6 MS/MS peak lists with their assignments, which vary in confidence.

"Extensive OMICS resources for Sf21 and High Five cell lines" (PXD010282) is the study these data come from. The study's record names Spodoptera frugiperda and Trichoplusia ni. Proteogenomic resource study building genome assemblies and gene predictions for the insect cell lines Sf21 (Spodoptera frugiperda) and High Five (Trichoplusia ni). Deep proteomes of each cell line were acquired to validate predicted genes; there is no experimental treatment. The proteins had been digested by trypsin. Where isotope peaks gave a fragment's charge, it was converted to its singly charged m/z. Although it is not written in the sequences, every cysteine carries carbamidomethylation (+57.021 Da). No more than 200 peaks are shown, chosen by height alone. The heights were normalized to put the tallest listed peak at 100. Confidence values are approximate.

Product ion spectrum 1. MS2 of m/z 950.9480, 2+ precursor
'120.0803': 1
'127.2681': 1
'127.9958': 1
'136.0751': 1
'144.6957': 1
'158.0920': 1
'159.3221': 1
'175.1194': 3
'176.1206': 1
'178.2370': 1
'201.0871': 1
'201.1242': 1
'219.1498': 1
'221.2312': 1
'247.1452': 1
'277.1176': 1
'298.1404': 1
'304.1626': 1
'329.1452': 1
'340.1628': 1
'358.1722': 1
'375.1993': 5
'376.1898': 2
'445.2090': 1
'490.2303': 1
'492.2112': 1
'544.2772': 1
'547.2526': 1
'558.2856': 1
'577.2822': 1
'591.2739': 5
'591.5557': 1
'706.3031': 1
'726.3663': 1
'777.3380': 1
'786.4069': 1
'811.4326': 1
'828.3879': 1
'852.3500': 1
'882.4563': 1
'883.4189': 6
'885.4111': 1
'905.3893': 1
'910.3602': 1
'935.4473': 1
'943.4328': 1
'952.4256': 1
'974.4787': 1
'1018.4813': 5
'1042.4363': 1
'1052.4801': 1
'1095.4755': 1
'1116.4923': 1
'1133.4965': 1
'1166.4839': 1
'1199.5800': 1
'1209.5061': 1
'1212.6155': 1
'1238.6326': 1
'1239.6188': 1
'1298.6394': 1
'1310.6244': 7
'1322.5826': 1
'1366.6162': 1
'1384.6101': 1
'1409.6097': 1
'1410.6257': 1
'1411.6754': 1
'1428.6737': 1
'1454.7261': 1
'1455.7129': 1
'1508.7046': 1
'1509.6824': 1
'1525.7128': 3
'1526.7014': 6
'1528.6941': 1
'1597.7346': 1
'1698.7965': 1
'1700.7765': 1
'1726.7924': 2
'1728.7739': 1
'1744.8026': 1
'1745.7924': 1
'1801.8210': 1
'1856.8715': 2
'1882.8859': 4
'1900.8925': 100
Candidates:
- VFEVSLADLQADTDAER, carrying a sodium ion in place of a proton (+21.982 Da) at an undetermined site, 40%
Measured neutral mass: 1899.881 Da
Assignments:
ion	m/z
immonium F	120.0803
y1-NH3	158.0920
y1	175.1194
y1+i	176.1206
a2	219.1498
b2	247.1452
y2	304.1626
y3	375.1993
b3	376.1898
y4	490.2303
b5-H2O	544.2772
y5	591.2739
y6	706.3031
y7	777.3380
b8	883.4189
y8	905.3893
y9	1018.4813
y11-NH3	1209.5061
b12	1310.6244
y12-NH3	1322.5826
y13-NH3	1409.6097
b13	1411.6754
b14-NH3	1509.6824
y14	1525.7128
b14	1526.7014
b15	1597.7346
a16	1698.7965
b16	1726.7924
y16	1801.8210
precursor	1900.8925

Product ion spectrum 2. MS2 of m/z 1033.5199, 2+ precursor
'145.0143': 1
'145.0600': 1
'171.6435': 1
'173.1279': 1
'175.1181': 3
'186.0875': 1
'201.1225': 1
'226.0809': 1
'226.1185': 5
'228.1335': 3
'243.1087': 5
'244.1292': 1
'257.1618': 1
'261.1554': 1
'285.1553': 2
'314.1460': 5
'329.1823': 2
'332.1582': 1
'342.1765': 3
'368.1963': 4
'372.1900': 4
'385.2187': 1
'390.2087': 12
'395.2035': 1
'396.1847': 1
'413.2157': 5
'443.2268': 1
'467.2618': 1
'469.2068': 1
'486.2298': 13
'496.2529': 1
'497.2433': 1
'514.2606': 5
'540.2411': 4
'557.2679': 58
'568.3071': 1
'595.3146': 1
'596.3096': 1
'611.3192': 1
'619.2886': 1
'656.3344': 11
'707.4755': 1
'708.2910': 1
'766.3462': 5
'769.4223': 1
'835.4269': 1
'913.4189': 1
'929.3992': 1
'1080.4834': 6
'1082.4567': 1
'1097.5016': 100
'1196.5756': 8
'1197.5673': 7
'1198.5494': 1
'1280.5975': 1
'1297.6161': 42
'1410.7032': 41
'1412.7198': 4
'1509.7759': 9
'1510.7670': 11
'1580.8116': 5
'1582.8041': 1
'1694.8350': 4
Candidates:
- [Carbamyl]-TVQNAVITVPAYFNDSQR, 85%
Monoisotopic mass: 2065.0229 Da
Measured neutral mass: 2065.025 Da
Assignments:
ion	m/z
b1	145.0600
int. TV-CO	173.1279
y1	175.1181
int. NA	186.0875
int. TV	201.1225
b2-H2O	226.1185
int. VQ	228.1335
int. QN	243.1087
b2	244.1292
int. NAV	285.1553
int. QNA	314.1460
int. PAY	332.1582
int. VQN	342.1765
b3	372.1900
y3	390.2087
int. VQNA	413.2157
b4-NH3	469.2068
b4	486.2298
b5-NH3	540.2411
b5	557.2679
y5	619.2886
b6	656.3344
y6	766.3462
b7	769.4223
y7	929.3992
y9-NH3	1080.4834
y9	1097.5016
y10	1196.5756
y11-NH3	1280.5975
y11	1297.6161
y12	1410.7032
y13	1509.7759
y13+i	1510.7670
y14	1580.8116
y15	1694.8350

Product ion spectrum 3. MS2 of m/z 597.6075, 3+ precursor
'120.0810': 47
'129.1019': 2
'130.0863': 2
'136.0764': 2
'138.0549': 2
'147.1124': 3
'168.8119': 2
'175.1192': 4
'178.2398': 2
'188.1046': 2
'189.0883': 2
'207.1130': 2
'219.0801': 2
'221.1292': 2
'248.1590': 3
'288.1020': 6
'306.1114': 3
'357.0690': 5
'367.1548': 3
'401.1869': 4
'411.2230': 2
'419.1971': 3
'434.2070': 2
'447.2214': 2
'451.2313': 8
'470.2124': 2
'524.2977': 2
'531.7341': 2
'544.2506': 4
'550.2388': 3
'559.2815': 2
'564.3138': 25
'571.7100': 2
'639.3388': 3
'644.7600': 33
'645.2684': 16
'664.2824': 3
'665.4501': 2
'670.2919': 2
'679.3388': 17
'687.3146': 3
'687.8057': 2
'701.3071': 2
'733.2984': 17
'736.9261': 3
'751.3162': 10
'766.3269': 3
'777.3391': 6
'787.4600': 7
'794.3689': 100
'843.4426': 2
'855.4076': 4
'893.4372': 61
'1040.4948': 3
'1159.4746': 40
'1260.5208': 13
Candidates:
- AM[Oxidation]SIMNSFVN[Deamidated]DIFER, 99%
Monoisotopic mass: 1789.8015 Da
Measured neutral mass: 1789.801 Da
Assignments:
ion	m/z
immonium F	120.0810
y1	175.1192
b2	219.0801
b3-H2O	288.1020
b3	306.1114
b4-H2O	401.1869
b4	419.1971
y3-NH3	434.2070
y7²⁺	447.2214
y3	451.2313
b5	550.2388
y4	564.3138
b6	664.2824
y5	679.3388
b7-CH4SO	687.3146
b7-H2O	733.2984
b7	751.3162
y6-NH3	777.3391
y6	794.3689
y7	893.4372
y8	1040.4948

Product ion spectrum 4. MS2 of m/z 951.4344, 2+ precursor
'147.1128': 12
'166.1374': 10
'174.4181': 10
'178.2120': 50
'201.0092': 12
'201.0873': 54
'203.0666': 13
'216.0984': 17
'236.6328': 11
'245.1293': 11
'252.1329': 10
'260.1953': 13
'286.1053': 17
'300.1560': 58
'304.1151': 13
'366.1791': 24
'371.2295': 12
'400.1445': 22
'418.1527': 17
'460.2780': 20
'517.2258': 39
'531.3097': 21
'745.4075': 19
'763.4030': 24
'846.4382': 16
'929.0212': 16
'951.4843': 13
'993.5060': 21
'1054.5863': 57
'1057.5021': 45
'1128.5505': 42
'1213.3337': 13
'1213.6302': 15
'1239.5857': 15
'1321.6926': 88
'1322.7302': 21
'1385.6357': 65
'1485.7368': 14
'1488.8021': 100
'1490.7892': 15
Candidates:
- N[Deamidated]STNVEQAFM[Oxidation]TMAAEIK, 95%
Monoisotopic mass: 1900.8547 Da
Measured neutral mass: 1900.854 Da
Assignments:
ion	m/z
y1	147.1128
b2	203.0666
y2	260.1953
b3-H2O	286.1053
b3	304.1151
y3-H2O	371.2295
b4-H2O	400.1445
b4	418.1527
y4	460.2780
b5	517.2258
y5	531.3097
y7	763.4030
y8-CH4SO	846.4382
y9-CH4SO	993.5060
y9	1057.5021
y10	1128.5505
y11-NH3	1239.5857
y12	1385.6357

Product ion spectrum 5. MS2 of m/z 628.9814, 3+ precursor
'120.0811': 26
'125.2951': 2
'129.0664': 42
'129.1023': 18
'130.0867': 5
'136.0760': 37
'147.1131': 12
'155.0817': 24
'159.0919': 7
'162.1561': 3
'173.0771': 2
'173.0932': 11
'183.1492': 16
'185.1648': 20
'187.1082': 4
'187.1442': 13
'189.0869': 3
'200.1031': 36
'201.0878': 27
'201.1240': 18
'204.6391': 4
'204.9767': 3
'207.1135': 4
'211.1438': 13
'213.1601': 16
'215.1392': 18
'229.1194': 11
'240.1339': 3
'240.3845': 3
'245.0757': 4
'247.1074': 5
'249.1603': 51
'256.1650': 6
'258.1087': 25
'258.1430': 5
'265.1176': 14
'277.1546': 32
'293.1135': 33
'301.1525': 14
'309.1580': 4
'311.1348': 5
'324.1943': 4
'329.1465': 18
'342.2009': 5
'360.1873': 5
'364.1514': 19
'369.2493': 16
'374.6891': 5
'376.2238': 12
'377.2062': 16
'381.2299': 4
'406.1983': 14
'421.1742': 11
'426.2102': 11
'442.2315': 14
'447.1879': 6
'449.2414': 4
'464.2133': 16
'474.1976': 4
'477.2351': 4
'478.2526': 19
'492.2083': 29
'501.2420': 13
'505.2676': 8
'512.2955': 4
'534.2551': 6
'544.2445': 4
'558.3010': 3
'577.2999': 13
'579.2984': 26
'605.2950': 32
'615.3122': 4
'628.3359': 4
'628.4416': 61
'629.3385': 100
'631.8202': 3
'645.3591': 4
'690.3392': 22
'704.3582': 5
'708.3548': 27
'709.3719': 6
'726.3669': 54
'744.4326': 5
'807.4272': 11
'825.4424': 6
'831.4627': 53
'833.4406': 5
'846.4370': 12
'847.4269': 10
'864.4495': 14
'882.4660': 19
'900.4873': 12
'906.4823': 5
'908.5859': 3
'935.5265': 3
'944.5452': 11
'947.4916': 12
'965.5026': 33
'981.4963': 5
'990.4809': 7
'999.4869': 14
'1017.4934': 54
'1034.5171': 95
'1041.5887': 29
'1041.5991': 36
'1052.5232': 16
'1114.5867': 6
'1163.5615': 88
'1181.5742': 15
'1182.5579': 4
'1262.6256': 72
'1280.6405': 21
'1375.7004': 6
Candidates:
- AGAEYIVEST[Dehydrated]GVFTTTEK, 70%
Measured neutral mass: 1883.922 Da
Assignments:
ion	m/z
immonium F	120.0811
b2	129.0664
y1-H2O	129.1023
y1-NH3	130.0867
immonium Y	136.0760
y1	147.1131
int. AE-CO	173.0932
int. IV-CO	185.1648
b3	200.1031
int. AE	201.0878
int. VE-CO	201.1240
int. IV	213.1601
int. VE	229.1194
int. T[Dehydrated]GV	240.1339
int. YI-CO	249.1603
int. GAE	258.1087
y2-H2O	258.1430
int. EY-CO	265.1176
int. YI	277.1546
int. EY	293.1135
a4	301.1525
b4-H2O	311.1348
int. IVE-H2O	324.1943
b4	329.1465
int. IVE	342.2009
int. AEY	364.1514
int. YIV	376.2238
y3	377.2062
int. EYI	406.1983
int. GAEY	421.1742
int. VFTT	449.2414
a5	464.2133
b5-H2O	474.1976
int. AEYI	477.2351
y4	478.2526
b5	492.2083
int. EYIV	505.2676
a6	577.2999
y5	579.2984
b6	605.2950
y12-H2O²⁺	631.8202
b7	704.3582
y6-H2O	708.3548
y6	726.3669
y7-H2O	807.4272
y7	825.4424
y8-H2O	864.4495
y8	882.4660
y9-H2O	947.4916
y9	965.5026
y10-H2O	1034.5171
y10	1052.5232
y11-H2O	1163.5615
y11	1181.5742
y12-H2O	1262.6256
y12	1280.6405
y13-H2O	1375.7004

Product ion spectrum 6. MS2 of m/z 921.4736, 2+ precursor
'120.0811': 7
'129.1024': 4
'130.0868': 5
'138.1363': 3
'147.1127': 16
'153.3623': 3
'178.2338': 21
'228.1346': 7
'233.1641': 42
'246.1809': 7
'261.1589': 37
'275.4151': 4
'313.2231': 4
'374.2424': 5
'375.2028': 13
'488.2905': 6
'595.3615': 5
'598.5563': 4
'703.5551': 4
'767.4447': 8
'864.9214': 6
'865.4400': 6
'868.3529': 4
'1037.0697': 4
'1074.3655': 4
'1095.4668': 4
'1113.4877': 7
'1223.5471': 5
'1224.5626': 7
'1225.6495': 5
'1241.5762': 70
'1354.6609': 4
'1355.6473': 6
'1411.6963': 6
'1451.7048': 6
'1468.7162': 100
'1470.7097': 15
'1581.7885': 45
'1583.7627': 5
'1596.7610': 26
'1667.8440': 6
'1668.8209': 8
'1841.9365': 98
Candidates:
- IFIGGLPNYLNEDQVK + a sodium ion in place of a proton (+21.982 Da) (site open), 90%
Measured neutral mass: 1840.933 Da
Assignments:
ion	m/z
immonium F	120.0811
y1-H2O	129.1024
y1-NH3	130.0868
y1	147.1127
int. LN	228.1346
a2	233.1641
y2	246.1809
b2	261.1589
b3	374.2424
int. FIGG	375.2028
b5	488.2905
y15²⁺	864.9214
y10-H2O	1223.5471
y10-NH3	1224.5626
y10	1241.5762
y11	1354.6609
y12	1411.6963
b13-NH3	1451.7048
b13	1468.7162
y14	1581.7885
b14	1596.7610
precursor	1841.9365